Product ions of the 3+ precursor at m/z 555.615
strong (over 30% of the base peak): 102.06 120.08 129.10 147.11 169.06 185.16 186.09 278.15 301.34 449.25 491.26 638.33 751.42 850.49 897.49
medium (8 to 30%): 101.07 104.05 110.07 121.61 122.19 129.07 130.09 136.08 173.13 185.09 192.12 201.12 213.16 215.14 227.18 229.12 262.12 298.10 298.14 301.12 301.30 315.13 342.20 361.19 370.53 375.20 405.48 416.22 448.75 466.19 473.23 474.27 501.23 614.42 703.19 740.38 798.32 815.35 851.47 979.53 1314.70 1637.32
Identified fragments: 101.07 is imm(Q); 102.06 is imm(E); 104.05 is imm(M); 120.08 is imm(F); 129.10 is y1-H2O; 130.09 is y1-NH3; 147.11 is y1; 169.06 is b2-NH3; 173.13 is int(SL-CO); 185.16 is int(VL-CO); 186.09 is b2; 201.12 is int(SL); 213.16 is int(VL); 229.12 is int(EV); 262.12 is int(FN); 278.15 is y2; 301.12 is b3; 315.13 is int(GQE); 342.20 is int(EVL); 361.19 is int(FNV); 375.20 is int(LFN); 473.23 is a5; 474.27 is int(VLFN); 491.26 is y4; 501.23 is b5; 638.33 is y5; 740.38 is y13 2+; 751.42 is y6; 798.32 is b8-NH3; 815.35 is b8; 850.49 is y7; 979.53 is y8
Top candidate: GQDSLGQEVLFNVMK
Match confidence: 0.99
Close rivals: n/a
PTMs: none; Elemental formula: C72H117N19O24S; Theoretical neutral mass: 1663.8240 Da; Matched intensity: 68%; Bond coverage: 10 of 14; Species: Mus musculus; Stretches of unproven order: G1-Q2, S4-L5, G6-Q7, N12-V13

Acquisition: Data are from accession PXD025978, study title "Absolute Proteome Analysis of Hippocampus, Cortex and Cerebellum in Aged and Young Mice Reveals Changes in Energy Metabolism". Species: Mus musculus. Recorded for this sample: strain: C57BL/10J; extract: SDS lysate, MED FASP LysC and trypsin digest. Proteins were digested with trypsin. Mass spectrometer: Q Exactive HF. Fragmentation method: HCD.